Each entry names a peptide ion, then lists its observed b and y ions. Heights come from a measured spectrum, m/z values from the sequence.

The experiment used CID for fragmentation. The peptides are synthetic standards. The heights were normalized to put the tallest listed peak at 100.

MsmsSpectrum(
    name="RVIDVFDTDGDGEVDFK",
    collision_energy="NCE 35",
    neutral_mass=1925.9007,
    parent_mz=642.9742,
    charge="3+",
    data={
    617.2910: (100, "b11^2"),
    759.8572: (99, "b14^2"),
    866.3890: (80, "y8"),
    694.3406: (74, "y6"),
    599.2490: (70, "y11^2"),
    583.3562: (70, "b5"),
    817.3707: (69, "b15^2"),
    559.7775: (63, "b10^2"),
    531.2667: (62, "b9^2"),
    710.3230: (61, "b13^2"),
    508.2766: (59, "y4"),
    890.9048: (59, "b16^2"),
    730.4246: (56, "b6"),
    845.4516: (49, "b7"),
    409.2082: (46, "y3"),
    809.3676: (41, "y7"),
    294.1812: (40, "y2"),
    473.7533: (38, "b8^2"),
    981.4160: (34, "y9"),
    433.6982: (22, "y8^2"),
    484.2878: (21, "b4"),
    672.7831: (21, "y12^2"),
    722.3174: (20, "y13^2"),
    491.2116: (17, "y9^2"),
    779.8308: (17, "y14^2"),
    423.2294: (17, "b7^2"),
    1082.4636: (17, "y10"),
    836.3729: (15, "y15^2"),
    885.9070: (13, "y16^2"),
    369.2609: (13, "b3"),
    637.3192: (12, "y5"),
    946.4993: (12, "b8"),
    365.7159: (11, "b6^2"),
    405.1874: (8, "y7^2"),
    1061.5262: (6, "b9"),
    1197.4906: (5, "y11"),
    256.1768: (5, "b2"),
    319.1632: (4, "y5^2"),
    185.1341: (4, "b3^2"),
    292.1818: (3, "b5^2"),
    1118.5476: (3, "b10"),
    205.1077: (2, "y3^2"),
    1233.5746: (2, "b11"),
    1290.5961: (2, "b12"),
    645.8017: (1, "b12^2")
}
)

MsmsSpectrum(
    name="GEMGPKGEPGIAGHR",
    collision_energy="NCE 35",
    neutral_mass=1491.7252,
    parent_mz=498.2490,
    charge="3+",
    data={
    440.2365: (100, "y4"),
    369.1993: (48, "y3"),
    354.2010: (34, "y7^2"),
    940.4193: (31, "b10"),
    653.8379: (29, "y13^2"),
    527.2553: (28, "b11^2"),
    786.3451: (24, "b8"),
    588.3176: (20, "y12^2"),
    470.7133: (14, "b10^2"),
    562.7739: (13, "b12^2"),
    553.3205: (10, "y5"),
    610.3420: (10, "y6"),
    220.6219: (9, "y4^2"),
    559.8069: (8, "y11^2"),
    1053.5034: (6, "b11"),
    277.1639: (5, "y5^2"),
    600.2810: (5, "b6"),
    187.0713: (5, "b2"),
    442.2025: (5, "b9^2"),
    707.3947: (4, "y7"),
    312.1779: (4, "y2"),
    175.1190: (3, "y1"),
    375.1333: (2, "b4"),
    185.1033: (2, "y3^2"),
    472.1860: (2, "b5"),
    659.8141: (2, "b14^2"),
    156.5926: (2, "y2^2"),
    657.3025: (1, "b7"),
    318.1118: (1, "b3"),
    447.2330: (1, "y9^2"),
    511.2805: (1, "y10^2"),
    591.2846: (1, "b13^2"),
    300.6441: (1, "b6^2"),
    305.6746: (1, "y6^2"),
    1124.5405: (1, "b12"),
    893.4588: (1, "y9"),
    883.3978: (1, "b9"),
    1181.5619: (1, "b13"),
    418.7223: (1, "y8^2"),
    329.1549: (1, "b7^2"),
    836.4373: (1, "y8"),
    1021.5538: (1, "y10")
}
)

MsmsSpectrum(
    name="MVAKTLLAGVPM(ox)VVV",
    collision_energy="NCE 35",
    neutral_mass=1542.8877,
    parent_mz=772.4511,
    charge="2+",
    data={
    984.5911: (100, "b10"),
    560.3112: (79, "y5"),
    713.9117: (27, "b14^2"),
    664.3774: (24, "b13^2"),
    828.5012: (23, "b8"),
    757.4641: (17, "b7"),
    716.4011: (15, "y7"),
    443.2650: (14, "b9^2"),
    787.4382: (9, "y8"),
    657.3967: (7, "y13^2"),
    885.5226: (6, "b9"),
    659.3796: (6, "y6"),
    900.5223: (6, "y9"),
    644.3800: (5, "b6"),
    1327.7477: (3, "b13"),
    1114.6541: (3, "y11"),
    614.8433: (2, "b12^2"),
    1228.6792: (2, "b12"),
    621.8781: (2, "y12^2"),
    1313.7861: (1, "y13"),
    316.2231: (1, "y3"),
    430.2483: (1, "b4"),
    541.3256: (1, "b11^2"),
    531.2960: (1, "b5"),
    1242.7490: (1, "y12"),
    1013.6064: (1, "y10"),
    379.2357: (1, "b7^2"),
    1081.6438: (1, "b11"),
    302.1533: (1, "b3"),
    463.2585: (1, "y4"),
    1426.8160: (1, "b14"),
    231.1162: (1, "b2"),
    217.1547: (1, "y2")
}
)

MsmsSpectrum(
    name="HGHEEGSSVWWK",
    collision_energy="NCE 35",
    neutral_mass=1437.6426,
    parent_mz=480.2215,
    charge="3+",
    data={
    295.6195: (100, "b5^2"),
    519.2714: (77, "y3"),
    849.4254: (75, "y7"),
    705.3719: (52, "y5"),
    324.1302: (42, "b6^2"),
    461.1891: (39, "b4"),
    618.3398: (38, "y4"),
    333.1921: (37, "y2"),
    367.6463: (37, "b7^2"),
    231.0982: (32, "b4^2"),
    332.1466: (29, "b3"),
    553.7361: (27, "b10^2"),
    647.2532: (26, "b6"),
    411.1623: (23, "b8^2"),
    792.4039: (21, "y6"),
    554.2589: (20, "y9^2"),
    195.0876: (18, "b2"),
    651.2991: (18, "y11^2"),
    734.2852: (17, "b7"),
    920.3857: (16, "b9"),
    646.7758: (15, "b11^2"),
    590.2318: (14, "b5"),
    978.4680: (10, "y8"),
    147.1128: (9, "y1"),
    1106.4650: (9, "b10"),
    353.1896: (8, "y5^2"),
    166.5769: (7, "b3^2"),
    167.0997: (7, "y2^2"),
    396.7056: (7, "y6^2"),
    309.6736: (6, "y4^2"),
    1107.5105: (6, "y9"),
    821.3173: (6, "b8"),
    425.2163: (4, "y7^2"),
    260.1393: (3, "y3^2"),
    622.7884: (1, "y10^2")
}
)

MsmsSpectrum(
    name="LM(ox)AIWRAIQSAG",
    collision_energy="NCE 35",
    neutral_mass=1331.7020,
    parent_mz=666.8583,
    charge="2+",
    data={
    629.3423: (100, "b11^2"),
    593.8237: (40, "b10^2"),
    971.5495: (40, "b8"),
    550.3077: (29, "b9^2"),
    1099.6082: (22, "b9"),
    888.4686: (18, "y8"),
    1072.5898: (15, "y10"),
    362.1670: (11, "y4"),
    858.4655: (8, "b7"),
    702.3893: (7, "y7"),
    445.2479: (6, "b4"),
    631.3272: (6, "b5"),
    787.4283: (6, "b6"),
    536.7985: (6, "y10^2"),
    332.1638: (6, "b3"),
    261.1267: (5, "b2"),
    234.1084: (4, "y3"),
    1001.5527: (3, "y9"),
    475.2511: (3, "y5"),
    610.3162: (3, "y11^2"),
    546.2882: (2, "y6"),
    486.2784: (2, "b8^2"),
    501.2800: (1, "y9^2"),
    429.7364: (1, "b7^2"),
    1186.6401: (1, "b10"),
    394.2178: (1, "b6^2"),
    1219.6252: (1, "y11")
}
)

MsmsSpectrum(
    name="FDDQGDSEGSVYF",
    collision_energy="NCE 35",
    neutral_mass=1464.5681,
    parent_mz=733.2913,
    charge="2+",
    data={
    1137.4331: (100, "b11"),
    329.1496: (43, "y2"),
    678.2366: (36, "b6"),
    788.3461: (34, "y7"),
    894.3112: (30, "b8"),
    1300.4965: (29, "b12"),
    701.3141: (26, "y6"),
    572.2715: (18, "y5"),
    960.3945: (12, "y9"),
    1038.3646: (12, "b10"),
    506.1881: (11, "b4"),
    765.2686: (9, "b7"),
    563.2096: (8, "b5"),
    951.3326: (8, "b9"),
    903.3730: (7, "y8"),
    428.2180: (5, "y3"),
    515.2500: (5, "y4"),
    263.1026: (4, "b2"),
    1088.4531: (2, "y10"),
    378.1296: (2, "b3"),
    1203.4800: (1, "y11")
}
)

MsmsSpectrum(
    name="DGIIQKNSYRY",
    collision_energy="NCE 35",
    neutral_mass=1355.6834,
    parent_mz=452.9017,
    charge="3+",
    data={
    536.2827: (100, "y8^2"),
    286.1397: (13, "b3"),
    527.2824: (11, "b5"),
    479.7407: (10, "y7^2"),
    588.2776: (6, "y4"),
    588.3120: (6, "b10^2"),
    501.2456: (5, "y3"),
    415.7114: (4, "y6^2"),
    592.8248: (4, "y9^2"),
    399.2238: (3, "b4"),
    428.7298: (3, "b8^2"),
    385.2138: (2, "b7^2"),
    702.3206: (2, "y5"),
    655.3774: (1, "b6"),
    173.0557: (1, "b2"),
    251.1264: (1, "y3^2"),
    182.0812: (1, "y1"),
    338.1823: (1, "y2"),
    621.3355: (1, "y10^2"),
    294.6425: (1, "y4^2"),
    510.2614: (1, "b9^2"),
    328.1923: (1, "b6^2"),
    769.4203: (1, "b7"),
    830.4155: (1, "y6"),
    856.4523: (1, "b8")
}
)

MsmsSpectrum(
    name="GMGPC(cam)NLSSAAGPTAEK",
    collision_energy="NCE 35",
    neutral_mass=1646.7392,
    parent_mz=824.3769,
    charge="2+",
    data={
    918.4527: (100, "y10"),
    730.3011: (95, "b7"),
    730.3459: (95, "y15^2"),
    602.3144: (56, "y6"),
    701.8352: (49, "y14^2"),
    673.3515: (45, "y7"),
    831.4207: (27, "y9"),
    744.3887: (23, "y8"),
    1031.5367: (23, "y11"),
    1145.5797: (16, "y12"),
    545.2930: (14, "y5"),
    1046.4393: (14, "b11"),
    975.4023: (7, "b10"),
    1501.6410: (5, "b16"),
    1372.5984: (5, "b15"),
    1103.4608: (5, "b12"),
    347.1925: (4, "y3"),
    795.8661: (4, "y16^2"),
    503.1741: (3, "b5"),
    1301.5613: (3, "b14"),
    617.2170: (3, "b6"),
    276.1554: (3, "y2"),
    904.3652: (2, "b9"),
    1305.6104: (2, "y13"),
    1459.6846: (2, "y15"),
    1402.6631: (2, "y14"),
    516.2720: (2, "y11^2"),
    448.2402: (1, "y4"),
    817.3331: (1, "b8"),
    653.3088: (1, "y13^2"),
    416.2140: (1, "y9^2"),
    573.2935: (1, "y12^2"),
    1200.5135: (1, "b13"),
    343.1435: (1, "b4"),
    246.0907: (1, "b3")
}
)

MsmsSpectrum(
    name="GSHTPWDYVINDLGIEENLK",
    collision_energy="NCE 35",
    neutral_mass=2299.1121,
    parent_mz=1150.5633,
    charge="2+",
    data={
    915.5146: (100, "y8"),
    1519.8003: (50, "y13"),
    1043.4581: (50, "b9"),
    1257.6685: (48, "y11"),
    781.3264: (46, "b7"),
    383.1674: (45, "b4"),
    802.4305: (45, "y7"),
    1030.5415: (45, "y9"),
    1122.0526: (41, "y19^2"),
    1385.6121: (36, "b12"),
    1917.9592: (32, "y16"),
    1356.7369: (31, "y12"),
    632.3250: (30, "y5"),
    1498.6962: (26, "b13"),
    944.3897: (25, "b8"),
    1020.9685: (24, "b18^2"),
    745.4091: (23, "y6"),
    503.2824: (22, "y4"),
    1270.5851: (17, "b11"),
    963.9471: (16, "b17^2"),
    1668.8016: (15, "b15"),
    1634.8271: (15, "y14"),
    899.4258: (15, "b16^2"),
    1010.0071: (13, "y17^2"),
    374.2398: (11, "y3"),
    1555.7175: (9, "b14"),
    1144.5845: (7, "y10"),
    1797.8442: (7, "b16"),
    693.3097: (7, "b12^2"),
    666.2994: (6, "b6"),
    1156.5422: (6, "b10"),
    760.4037: (5, "y13^2"),
    778.3624: (5, "b14^2"),
    578.7747: (4, "b10^2"),
    1820.9065: (3, "y15"),
    817.9172: (3, "y14^2"),
    629.3379: (2, "y11^2"),
    480.2201: (1, "b5")
}
)

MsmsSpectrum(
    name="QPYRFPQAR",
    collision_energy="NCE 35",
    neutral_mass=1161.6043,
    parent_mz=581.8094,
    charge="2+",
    data={
    471.2674: (100, "y4"),
    618.3358: (76, "y5"),
    469.2538: (60, "y7^2"),
    988.4999: (56, "b8"),
    494.7536: (41, "b8^2"),
    175.1190: (38, "y1"),
    517.7802: (20, "y8^2"),
    789.4042: (16, "b6"),
    917.4628: (11, "b7"),
    246.1561: (10, "y2"),
    387.7221: (9, "y6^2"),
    692.3515: (9, "b5"),
    545.2831: (7, "b4"),
    937.5002: (6, "y7"),
    374.2146: (6, "y3"),
    226.1186: (6, "b2"),
    774.4370: (5, "y6"),
    395.2057: (4, "b6^2"),
    389.1819: (2, "b3"),
    459.2350: (1, "b7^2"),
    273.1452: (1, "b4^2"),
    236.1373: (1, "y4^2")
}
)

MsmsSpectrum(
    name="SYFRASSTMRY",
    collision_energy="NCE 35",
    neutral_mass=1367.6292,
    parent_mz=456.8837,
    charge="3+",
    data={
    251.1026: (100, "b2"),
    469.2228: (28, "y3"),
    657.3025: (26, "y5"),
    570.2704: (26, "y4"),
    356.6743: (16, "b6^2"),
    182.0812: (13, "y1"),
    338.1823: (12, "y2"),
    641.3058: (11, "y10^2"),
    486.2400: (11, "y8^2"),
    594.2849: (10, "b10^2"),
    329.1549: (10, "y5^2"),
    400.1903: (9, "b7^2"),
    712.3413: (8, "b6"),
    398.1711: (7, "b3"),
    313.1583: (6, "b5^2"),
    372.6709: (5, "y6^2"),
    277.6397: (5, "b4^2"),
    625.3093: (5, "b5"),
    554.2722: (5, "b4"),
    799.3734: (4, "b7"),
    408.1895: (3, "y7^2"),
    815.3716: (3, "y7"),
    744.3345: (2, "y6"),
    169.5948: (2, "y2^2"),
    235.1150: (2, "y3^2"),
    900.4210: (1, "b8"),
    971.4727: (1, "y8"),
    1118.5411: (1, "y9")
}
)